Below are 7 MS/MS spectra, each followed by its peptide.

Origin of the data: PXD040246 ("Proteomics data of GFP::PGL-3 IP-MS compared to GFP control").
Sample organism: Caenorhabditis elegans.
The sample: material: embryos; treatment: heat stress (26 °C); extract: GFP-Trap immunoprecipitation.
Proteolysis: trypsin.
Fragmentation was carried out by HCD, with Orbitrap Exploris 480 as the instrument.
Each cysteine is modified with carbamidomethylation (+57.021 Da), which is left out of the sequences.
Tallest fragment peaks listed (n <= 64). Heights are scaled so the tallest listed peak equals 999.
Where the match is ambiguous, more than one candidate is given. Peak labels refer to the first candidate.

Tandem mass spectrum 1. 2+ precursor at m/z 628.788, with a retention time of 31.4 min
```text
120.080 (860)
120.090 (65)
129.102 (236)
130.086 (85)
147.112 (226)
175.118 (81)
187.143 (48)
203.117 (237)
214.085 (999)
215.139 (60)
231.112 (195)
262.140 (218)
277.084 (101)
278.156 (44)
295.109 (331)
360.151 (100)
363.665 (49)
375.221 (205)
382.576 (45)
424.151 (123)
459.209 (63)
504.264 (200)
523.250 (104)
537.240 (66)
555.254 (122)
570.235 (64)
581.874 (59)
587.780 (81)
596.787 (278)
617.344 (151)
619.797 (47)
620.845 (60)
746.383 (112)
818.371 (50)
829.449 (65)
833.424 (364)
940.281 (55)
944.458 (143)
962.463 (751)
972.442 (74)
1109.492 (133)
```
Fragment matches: 147.11: y1, 262.14: y2, 375.22: y3, 504.26: y4, 617.34: y5, 746.38: y6, 833.42: y7, 962.46: y8, 1109.49: y9, 555.25: y9²⁺, 295.11: b2, 424.15: b3, 129.10: y1-H2O, 130.09: y1-NH3, 944.46: y8-H2O, 523.25: y9-CH4SO²⁺, 231.11: b2-CH4SO, 360.15: b3-CH4SO, 596.79: precursor-CH4SO²⁺, 277.08: internal M[Oxidation]E, 459.21: internal ESEI, 120.08: F immonium
Peptide call: FM[Oxidation]ESEIELDK (high, 99%)
Bonds covered: 9 of 9
Stretches of unproven order: none

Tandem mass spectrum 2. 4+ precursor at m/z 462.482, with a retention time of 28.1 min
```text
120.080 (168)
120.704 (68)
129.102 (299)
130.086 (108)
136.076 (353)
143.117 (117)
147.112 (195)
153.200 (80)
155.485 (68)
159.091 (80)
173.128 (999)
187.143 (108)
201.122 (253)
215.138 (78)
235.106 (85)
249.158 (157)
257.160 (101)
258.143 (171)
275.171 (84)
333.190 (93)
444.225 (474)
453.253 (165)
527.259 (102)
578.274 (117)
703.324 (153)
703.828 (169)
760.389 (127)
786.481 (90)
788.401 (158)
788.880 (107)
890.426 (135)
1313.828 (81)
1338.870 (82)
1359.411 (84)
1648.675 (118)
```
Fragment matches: 147.11: y1, 275.17: y2, 527.26: y4, 890.43: y7, 578.27: y9²⁺, 703.32: y11²⁺, 201.12: b2, 129.10: y1-H2O, 130.09: y1-NH3, 257.16: y2-H2O, 258.14: y2-NH3, 173.13: a2, 136.08: Y immonium, 703.83: y11²⁺ M+1
Peptide call: SLAGLSYHQSYLHDQK (fairly high, 90%)
Bonds covered: 7 of 15
Stretches of unproven order: S1-L2, A3-L5, S6-Y7, H8-Q9, S10-L12, H13-D14

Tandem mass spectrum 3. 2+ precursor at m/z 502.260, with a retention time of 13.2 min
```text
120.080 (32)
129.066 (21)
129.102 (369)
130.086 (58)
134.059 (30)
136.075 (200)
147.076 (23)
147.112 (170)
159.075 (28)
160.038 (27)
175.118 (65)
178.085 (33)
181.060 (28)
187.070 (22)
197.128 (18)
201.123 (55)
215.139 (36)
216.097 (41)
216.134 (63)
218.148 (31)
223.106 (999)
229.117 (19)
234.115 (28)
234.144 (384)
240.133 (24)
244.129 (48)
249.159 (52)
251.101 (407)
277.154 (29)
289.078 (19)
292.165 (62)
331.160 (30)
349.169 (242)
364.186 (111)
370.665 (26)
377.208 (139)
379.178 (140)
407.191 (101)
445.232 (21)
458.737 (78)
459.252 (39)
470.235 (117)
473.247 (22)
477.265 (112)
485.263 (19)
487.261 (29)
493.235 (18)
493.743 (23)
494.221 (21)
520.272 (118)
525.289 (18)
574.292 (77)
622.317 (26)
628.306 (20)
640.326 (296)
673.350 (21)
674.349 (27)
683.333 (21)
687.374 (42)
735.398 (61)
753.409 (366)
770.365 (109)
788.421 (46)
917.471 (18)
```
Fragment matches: 147.11: y1, 234.14: y2, 349.17: y3, 477.27: y4, 640.33: y5, 753.41: y6, 377.21: y6²⁺, 458.74: y7²⁺, 251.10: b2, 364.19: b3, 770.37: b6, 129.10: y1-H2O, 130.09: y1-NH3, 216.13: y2-H2O, 331.16: y3-H2O, 459.25: y4-H2O, 622.32: y5-H2O, 735.40: y6-H2O, 223.11: a2, 493.74: precursor-NH3²⁺, 244.13: internal KD, 249.16: internal YL-CO, 277.15: internal YL, 292.17: internal YK, 407.19: internal YKD, 494.22: internal YKDS, 520.27: internal LYKD, 136.08: Y immonium
Peptide call: SYLYKDSK (high, 99%)
Bonds covered: 7 of 7
Stretches of unproven order: none

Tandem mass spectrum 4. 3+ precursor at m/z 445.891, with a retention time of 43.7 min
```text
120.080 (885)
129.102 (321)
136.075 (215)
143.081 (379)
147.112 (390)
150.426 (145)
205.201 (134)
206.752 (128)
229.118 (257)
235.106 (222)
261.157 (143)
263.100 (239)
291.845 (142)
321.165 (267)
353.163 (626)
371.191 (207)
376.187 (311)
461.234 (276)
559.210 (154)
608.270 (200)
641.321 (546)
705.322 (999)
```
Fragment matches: 147.11: y1, 461.23: y4, 608.27: y5, 705.32: y6, 353.16: y6²⁺, 143.08: b2, 371.19: b4, 129.10: y1-H2O, 641.32: y6-CH4SO, 321.17: y6-CH4SO²⁺, 229.12: internal LD, 235.11: internal DF-CO, 261.16: internal FL, 263.10: internal DF, 376.19: internal LDF, 120.08: F immonium
Peptide call: AALDFLPM[Oxidation]DQAK (high, 99%)
Bonds covered: 6 of 11
Stretches of unproven order: L3-D4, F5-L6, D9-A11

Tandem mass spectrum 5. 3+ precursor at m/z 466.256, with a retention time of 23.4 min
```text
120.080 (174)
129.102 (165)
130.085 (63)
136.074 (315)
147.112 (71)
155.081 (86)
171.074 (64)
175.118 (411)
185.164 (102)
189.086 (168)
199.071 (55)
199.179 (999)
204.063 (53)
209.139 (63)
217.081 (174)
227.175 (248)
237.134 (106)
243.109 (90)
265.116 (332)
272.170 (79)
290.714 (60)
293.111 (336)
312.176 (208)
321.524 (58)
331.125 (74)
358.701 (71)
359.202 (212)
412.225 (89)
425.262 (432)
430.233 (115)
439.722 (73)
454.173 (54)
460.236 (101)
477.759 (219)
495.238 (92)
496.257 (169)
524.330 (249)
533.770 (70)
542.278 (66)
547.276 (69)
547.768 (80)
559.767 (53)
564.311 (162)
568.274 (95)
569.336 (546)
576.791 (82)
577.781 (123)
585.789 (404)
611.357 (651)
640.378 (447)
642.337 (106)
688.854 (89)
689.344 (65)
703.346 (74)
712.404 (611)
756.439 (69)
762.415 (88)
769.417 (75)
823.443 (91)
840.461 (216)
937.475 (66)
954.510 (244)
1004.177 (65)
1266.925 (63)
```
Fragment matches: 175.12: y1, 312.18: y2, 425.26: y3, 524.33: y4, 611.36: y5, 712.40: y6, 840.46: y7, 954.51: y8, 477.76: y8²⁺, 542.28: y9²⁺, 585.79: y10²⁺, 642.34: y11²⁺, 227.18: b2, 823.44: y7-NH3, 412.23: y7-NH3²⁺, 937.48: y8-NH3, 533.77: y9-NH3²⁺, 576.79: y10-H2O²⁺, 199.18: a2, 171.07: internal TS-H2O, 189.09: internal TS, 199.07: internal SE-H2O, 217.08: internal SE, 243.11: internal NQ, 331.13: internal SEN
Peptide call: ILSENQTSVLHR (high, 99%)
Bonds covered: 11 of 11
Stretches of unproven order: none

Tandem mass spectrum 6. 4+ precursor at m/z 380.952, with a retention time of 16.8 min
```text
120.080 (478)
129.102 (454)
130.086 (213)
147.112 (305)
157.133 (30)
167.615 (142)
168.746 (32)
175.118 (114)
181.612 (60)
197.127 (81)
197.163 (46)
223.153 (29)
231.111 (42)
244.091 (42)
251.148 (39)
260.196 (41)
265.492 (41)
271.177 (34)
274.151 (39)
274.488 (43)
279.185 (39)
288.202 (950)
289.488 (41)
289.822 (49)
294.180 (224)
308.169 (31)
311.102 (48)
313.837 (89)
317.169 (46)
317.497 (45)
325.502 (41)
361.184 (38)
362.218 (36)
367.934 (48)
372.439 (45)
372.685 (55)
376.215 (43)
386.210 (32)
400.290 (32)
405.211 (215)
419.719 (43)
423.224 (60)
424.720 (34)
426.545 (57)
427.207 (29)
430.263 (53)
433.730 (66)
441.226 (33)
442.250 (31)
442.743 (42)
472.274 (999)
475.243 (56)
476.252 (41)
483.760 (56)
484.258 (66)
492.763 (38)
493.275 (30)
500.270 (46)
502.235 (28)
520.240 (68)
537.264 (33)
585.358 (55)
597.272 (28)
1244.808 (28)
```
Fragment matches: 147.11: y1, 294.18: y2, 423.22: y3, 537.26: y4, 427.21: y10³⁺, 492.76: b8²⁺, 129.10: y1-H2O, 130.09: y1-NH3, 405.21: y3-H2O, 520.24: y4-NH3, 362.22: b3-NH3, 181.61: b3-NH3²⁺, 376.22: b6-NH3²⁺, 433.73: b7-NH3²⁺, 483.76: b8-H2O²⁺, 484.26: b8-NH3²⁺, 120.08: F immonium
Peptide call: KLHNKFDTNEFK (high, 99%)
Bonds covered: 5 of 11
Stretches of unproven order: K1-L2, H3-T8

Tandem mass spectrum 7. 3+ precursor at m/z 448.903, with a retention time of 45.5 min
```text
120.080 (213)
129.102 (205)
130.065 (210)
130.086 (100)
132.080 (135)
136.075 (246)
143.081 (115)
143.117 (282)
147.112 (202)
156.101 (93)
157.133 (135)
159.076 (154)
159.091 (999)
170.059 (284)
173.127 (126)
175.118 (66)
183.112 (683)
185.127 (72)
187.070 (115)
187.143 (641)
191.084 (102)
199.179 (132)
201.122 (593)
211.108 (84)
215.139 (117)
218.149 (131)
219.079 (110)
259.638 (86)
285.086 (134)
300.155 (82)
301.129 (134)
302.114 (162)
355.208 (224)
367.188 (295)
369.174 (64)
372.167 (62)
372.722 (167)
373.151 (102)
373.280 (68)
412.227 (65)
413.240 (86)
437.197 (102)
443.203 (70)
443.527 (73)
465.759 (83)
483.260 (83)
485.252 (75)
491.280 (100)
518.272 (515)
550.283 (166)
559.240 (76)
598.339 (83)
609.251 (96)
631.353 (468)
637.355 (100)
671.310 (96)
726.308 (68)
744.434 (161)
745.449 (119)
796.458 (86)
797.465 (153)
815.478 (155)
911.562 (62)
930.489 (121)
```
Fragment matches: 147.11: y1, 218.15: y2, 355.21: y3, 518.27: y4, 259.64: y4²⁺, 631.35: y5, 744.43: y6, 372.72: y6²⁺, 815.48: y7, 930.49: y8, 465.76: y8²⁺, 129.10: y1-H2O, 130.09: y1-NH3, 550.28: y9-NH3²⁺, 211.11: b2-H2O, 201.12: a2, 157.13: internal AL-CO, 159.08: internal DA-CO, 185.13: internal AL, 187.07: internal DA, 300.16: internal DAL, 301.13: internal YH, 302.11: internal WD, 372.17: internal YHA, 373.15: internal WDA, 413.24: internal DALI, 485.25: internal IYHA, 136.08: Y immonium, 159.09: W immonium
Peptide call: EVWDALIYHAK (high, 99%)
Bonds covered: 8 of 10
Stretches of unproven order: E1-W3